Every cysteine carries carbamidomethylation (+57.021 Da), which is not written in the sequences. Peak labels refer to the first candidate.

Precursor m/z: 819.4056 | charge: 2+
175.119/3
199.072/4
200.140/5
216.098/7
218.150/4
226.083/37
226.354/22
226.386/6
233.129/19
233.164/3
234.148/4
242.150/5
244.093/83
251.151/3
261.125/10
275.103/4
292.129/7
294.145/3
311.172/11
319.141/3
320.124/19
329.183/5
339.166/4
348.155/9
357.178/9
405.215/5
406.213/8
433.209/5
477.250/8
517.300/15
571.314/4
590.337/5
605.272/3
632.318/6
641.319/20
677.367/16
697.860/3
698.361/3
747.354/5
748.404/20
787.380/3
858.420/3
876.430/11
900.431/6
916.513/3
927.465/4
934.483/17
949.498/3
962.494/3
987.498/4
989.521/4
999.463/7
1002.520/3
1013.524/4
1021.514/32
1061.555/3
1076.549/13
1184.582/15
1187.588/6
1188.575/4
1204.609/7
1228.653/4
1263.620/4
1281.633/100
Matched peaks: [(406.213, "y3"), (477.250, "y4"), (590.337, "y5"), (677.367, "y6"), (748.404, "y7"), (934.483, "y8"), (1021.514, "y9"), (1184.582, "y10"), (1281.633, "y11"), (641.319, "y11^2"), (697.860, "y12^2"), (244.093, "b2"), (357.178, "b3"), (1263.620, "y11-18"), (632.318, "y11-18^2"), (226.083, "b2-18"), (339.166, "b3-18"), (216.098, "a2"), (329.183, "a3"), (233.129, "internal PY-28"), (261.125, "internal PY"), (348.155, "internal PYS"), (605.272, "internal PYSWA"), (698.361, "y12^2 13C")]
Best candidate: ENIPYSWASLACVK
Confidence in the match: 0.99
Other possibilities: none
Modifications: only the fixed ones
Elemental formula: C74H112N18O22S
Intensity explained: 65%
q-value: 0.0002
Measured neutral mass: 1636.797 Da
Stretches of unproven order: E1-N2, C12-K14

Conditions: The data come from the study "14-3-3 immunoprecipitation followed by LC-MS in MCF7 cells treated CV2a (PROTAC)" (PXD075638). This one is from Homo sapiens. Recorded for this sample: strain: MCF7; material: cells; extract: pan-14-3-3 immunoprecipitation. The proteins were cleaved with trypsin. Run on Orbitrap Exploris 480, fragmented with HCD.